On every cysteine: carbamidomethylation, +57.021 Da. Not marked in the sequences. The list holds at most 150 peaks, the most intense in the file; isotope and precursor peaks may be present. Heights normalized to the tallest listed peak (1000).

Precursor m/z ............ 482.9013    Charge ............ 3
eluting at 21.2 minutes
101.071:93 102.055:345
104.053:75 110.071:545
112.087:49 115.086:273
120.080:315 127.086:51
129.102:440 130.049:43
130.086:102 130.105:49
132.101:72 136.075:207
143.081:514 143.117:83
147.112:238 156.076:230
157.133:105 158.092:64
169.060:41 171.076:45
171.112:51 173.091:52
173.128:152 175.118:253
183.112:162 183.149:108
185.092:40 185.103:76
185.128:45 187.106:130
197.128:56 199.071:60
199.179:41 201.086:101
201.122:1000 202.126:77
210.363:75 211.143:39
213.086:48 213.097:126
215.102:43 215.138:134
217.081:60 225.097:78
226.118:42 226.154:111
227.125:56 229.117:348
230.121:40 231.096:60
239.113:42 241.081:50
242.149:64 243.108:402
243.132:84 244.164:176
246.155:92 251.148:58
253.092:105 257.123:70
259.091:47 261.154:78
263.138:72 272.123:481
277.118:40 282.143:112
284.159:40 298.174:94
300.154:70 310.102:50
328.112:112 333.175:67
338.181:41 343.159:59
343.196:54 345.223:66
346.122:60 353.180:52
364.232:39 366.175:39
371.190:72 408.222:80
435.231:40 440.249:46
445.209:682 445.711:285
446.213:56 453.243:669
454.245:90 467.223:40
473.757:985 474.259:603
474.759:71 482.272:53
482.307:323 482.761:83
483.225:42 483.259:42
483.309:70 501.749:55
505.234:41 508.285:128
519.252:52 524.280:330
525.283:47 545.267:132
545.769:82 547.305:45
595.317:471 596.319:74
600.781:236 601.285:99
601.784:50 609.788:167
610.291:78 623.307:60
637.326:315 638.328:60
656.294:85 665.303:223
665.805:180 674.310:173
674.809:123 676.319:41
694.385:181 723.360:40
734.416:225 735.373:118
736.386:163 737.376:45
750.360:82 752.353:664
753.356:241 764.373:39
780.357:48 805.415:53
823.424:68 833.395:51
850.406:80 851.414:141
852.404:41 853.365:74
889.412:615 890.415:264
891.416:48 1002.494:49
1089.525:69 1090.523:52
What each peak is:
* 102.055 = imm(E)
* 110.071 = imm(H)
* 112.087 = imm(R-NH3)
* 136.075 = imm(Y)
* 158.092 = y(1)-NH3
* 175.118 = y(1)
* 201.122 = a(2)
* 202.126 = a(2) 13C
* 229.117 = b(2)
* 230.121 = b(2) 13C
* 246.155 = y(2)
* 328.112 = int. EES-H2O
* 338.181 = int. SIH
* 345.223 = y(3)
* 346.122 = int. EES
* 366.175 = int. IHD
* 445.209 = y(7)++
* 445.711 = y(7)++ 13C
* 446.213 = y(7)++ 13C2
* 467.223 = int. ESIH
* 501.749 = y(8)++
* 508.285 = y(4)
* 545.267 = y(9)++
* 545.769 = y(9)++ 13C
* 600.781 = y(10)-H2O++
* 601.285 = y(10)-H2O++ 13C
* 601.784 = y(10)-H2O++ 13C2
* 609.788 = y(10)++
* 610.291 = y(10)++ 13C
* 637.326 = y(5)
* 638.328 = y(5) 13C
* 665.303 = y(11)-H2O++
* 665.805 = y(11)-H2O++ 13C
* 674.310 = y(11)++
* 674.809 = y(11)++ 13C
* 752.353 = y(6)
* 753.356 = y(6) 13C
* 889.412 = y(7)
* 890.415 = y(7) 13C
* 891.416 = y(7) 13C2
* 1002.494 = y(8)
* 1089.525 = y(9)
* 1090.523 = y(9) 13C
Interpretation: VEESIHDEYVAR, very high
Calculated mass: 1445.6787 Da
Precursor error: +2.3 ppm
Share of listed intensity explained: 39%
Cleavages seen: 11 of 11
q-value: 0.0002
Source protein: 10-formyltetrahydrofolate dehydrogenase (LOC116305890, A0A6P8IXC6)
Observed mass: 1445.682 Da
Order taken from the database: none

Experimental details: The sample was prepared from Actinia fragacea. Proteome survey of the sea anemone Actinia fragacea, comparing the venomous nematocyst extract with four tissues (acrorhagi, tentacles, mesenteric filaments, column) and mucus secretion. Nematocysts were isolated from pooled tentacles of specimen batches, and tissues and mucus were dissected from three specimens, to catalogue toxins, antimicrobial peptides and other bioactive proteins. The sample: extract: SDT buffer protein extract, trypsin digest. Proteins were subjected to digestion with trypsin. The experiment used Q Exactive HF as its mass spectrometer.